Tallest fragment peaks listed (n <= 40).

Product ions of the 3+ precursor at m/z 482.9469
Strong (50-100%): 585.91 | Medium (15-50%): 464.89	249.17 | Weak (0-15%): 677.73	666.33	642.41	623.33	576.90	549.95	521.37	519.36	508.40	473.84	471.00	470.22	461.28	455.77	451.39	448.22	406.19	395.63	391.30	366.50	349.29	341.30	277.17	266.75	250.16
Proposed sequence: YIEIFK(tmtpro)SSR
Certainty: high, 99%
Could also be: none found
Mods: a TMTpro tag on K6; Calculated mass: 1445.8203 Da; Precursor error: -1.0 ppm; Share of listed intensity explained: 86%; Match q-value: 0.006; Measured neutral mass: 1445.819 Da; Order not fixed by the main ion series: F5-K6, S7-R9
Marked peaks:
- a2, 249.17
- b2, 277.17
- y3, 349.29
- b3, 406.19
- y5 2+, 464.89
- b4, 519.36
- y6 2+, 521.37
- y7-H2O 2+, 576.90
- y7 2+, 585.91
- y8 2+, 642.41

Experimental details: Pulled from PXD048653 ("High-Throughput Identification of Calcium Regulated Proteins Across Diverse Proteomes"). Derived from Homo sapiens. The sample: strain: HEK293T; material: cell lysate, soluble fraction after heating; treatment: thermal gradient 42-62 °C (PISA); fraction: 2. Enzymatic digestion was performed using trypsin. Instrument = Orbitrap Eclipse; fragmentation = CID. Low-resolution MS/MS; allow 0.5 m/z on fragment masses.